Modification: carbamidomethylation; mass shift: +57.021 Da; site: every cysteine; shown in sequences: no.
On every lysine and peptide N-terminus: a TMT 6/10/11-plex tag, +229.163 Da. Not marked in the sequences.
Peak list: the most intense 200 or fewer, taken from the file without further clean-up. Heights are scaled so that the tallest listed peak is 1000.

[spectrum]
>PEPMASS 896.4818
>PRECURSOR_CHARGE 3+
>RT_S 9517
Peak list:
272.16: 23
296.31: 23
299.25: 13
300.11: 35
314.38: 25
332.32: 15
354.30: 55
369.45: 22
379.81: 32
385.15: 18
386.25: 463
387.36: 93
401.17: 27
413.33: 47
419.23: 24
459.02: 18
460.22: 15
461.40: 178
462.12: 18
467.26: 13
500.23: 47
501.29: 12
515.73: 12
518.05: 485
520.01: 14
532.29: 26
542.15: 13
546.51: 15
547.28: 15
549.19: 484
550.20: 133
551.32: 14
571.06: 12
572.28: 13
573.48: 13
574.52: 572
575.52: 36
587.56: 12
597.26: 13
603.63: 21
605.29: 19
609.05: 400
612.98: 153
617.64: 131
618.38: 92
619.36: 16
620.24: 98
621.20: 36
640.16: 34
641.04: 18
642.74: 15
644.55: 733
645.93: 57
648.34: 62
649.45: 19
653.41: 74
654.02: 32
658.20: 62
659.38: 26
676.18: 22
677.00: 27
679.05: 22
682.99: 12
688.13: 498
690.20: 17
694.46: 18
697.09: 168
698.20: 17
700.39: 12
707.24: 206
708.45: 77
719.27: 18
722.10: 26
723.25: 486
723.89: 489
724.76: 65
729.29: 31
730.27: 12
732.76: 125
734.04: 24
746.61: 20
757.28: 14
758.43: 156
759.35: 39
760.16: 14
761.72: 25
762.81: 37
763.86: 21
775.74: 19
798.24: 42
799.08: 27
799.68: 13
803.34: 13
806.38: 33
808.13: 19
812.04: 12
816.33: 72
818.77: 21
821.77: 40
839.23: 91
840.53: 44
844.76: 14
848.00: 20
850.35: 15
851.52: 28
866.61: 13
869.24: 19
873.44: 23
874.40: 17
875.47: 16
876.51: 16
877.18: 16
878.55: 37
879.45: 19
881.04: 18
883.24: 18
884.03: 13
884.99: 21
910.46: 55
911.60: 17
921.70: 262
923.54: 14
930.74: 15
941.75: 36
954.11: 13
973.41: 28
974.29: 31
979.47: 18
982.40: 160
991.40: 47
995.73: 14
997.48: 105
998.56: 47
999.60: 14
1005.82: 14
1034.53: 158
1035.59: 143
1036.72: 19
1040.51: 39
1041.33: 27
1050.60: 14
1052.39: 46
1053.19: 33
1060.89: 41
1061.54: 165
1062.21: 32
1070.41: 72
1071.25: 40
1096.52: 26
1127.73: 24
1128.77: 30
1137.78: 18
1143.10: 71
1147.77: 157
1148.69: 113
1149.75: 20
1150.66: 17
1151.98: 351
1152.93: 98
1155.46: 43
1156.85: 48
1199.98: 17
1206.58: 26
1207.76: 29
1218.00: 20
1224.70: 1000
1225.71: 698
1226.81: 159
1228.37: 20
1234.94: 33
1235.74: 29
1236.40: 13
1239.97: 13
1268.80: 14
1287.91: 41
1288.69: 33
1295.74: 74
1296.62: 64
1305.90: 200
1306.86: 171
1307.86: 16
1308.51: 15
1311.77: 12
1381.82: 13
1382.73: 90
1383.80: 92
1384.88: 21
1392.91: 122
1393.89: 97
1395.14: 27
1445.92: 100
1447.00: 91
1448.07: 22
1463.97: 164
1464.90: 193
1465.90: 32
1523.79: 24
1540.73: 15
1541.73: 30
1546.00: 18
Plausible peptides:
1. TTNVLYLLSASAPSFSVSAYPNR, 99%
PTMs: only the fixed ones; Chemical formula: C119[13C]4H192N29[15N]O37; Theoretical neutral mass: 2686.4169 Da; Backbone bonds with an ion: 15 of 22; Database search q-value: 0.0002; Protein: Uncharacterized protein (PAPYR_10654, A0ABQ8U5H4); Residues: 575-597; Species: Paratrimastix pyriformis; Observed mass: 2686.424 Da; Residues whose order the peaks leave open: T1-T2, N3-L5, F15-S16, P21-R23
Labelled peaks: 1224.70 -> y11, 1225.71 -> y11 isotope, 574.52 -> b8^2, 688.13 -> b11-H2O^2, 549.19 -> y4, 386.25 -> y3, 1151.98 -> b20^2, 921.70 -> b6, 707.24 -> y6, 1305.90 -> b10, 461.40 -> b6^2, 1306.86 -> b10 isotope, 697.09 -> b11^2, 1463.97 -> b12, 982.40 -> b17-H2O^2, 1034.53 -> b7 or b18^2, 1147.77 -> b8, 758.43 -> b5, 612.98 -> y11^2, 550.20 -> y4 isotope, 732.76 -> b12^2, 1392.91 -> b11, 1148.69 -> b8 isotope, 1445.92 -> b12-H2O, 620.24 -> y5, 1393.89 -> b11 isotope, 387.36 -> y3 isotope, 1383.80 -> y13 isotope, 1447.00 -> b12-H2O isotope, 1382.73 -> y13, 1295.74 -> y12, 1296.62 -> y12 isotope, 759.35 -> b5 isotope, 1040.51 -> y9, 621.20 -> y5 isotope, 1234.94 -> b9, 806.38 -> y7, 1128.77 -> y21^2, 1235.74 -> b9 isotope, 1041.33 -> y9 isotope, 1127.73 -> y10

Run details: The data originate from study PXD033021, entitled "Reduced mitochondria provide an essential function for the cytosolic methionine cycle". The sample under study is from Paratrimastix pyriformis. The sample: material: cells; tmt channels: differential centrifugation subcellular fractions (LOPIT). enzyme=trypsin. Instrument used: Orbitrap Fusion. Fragmentation used: CID. Fragments were measured at unit resolution, so match them within 0.5 m/z.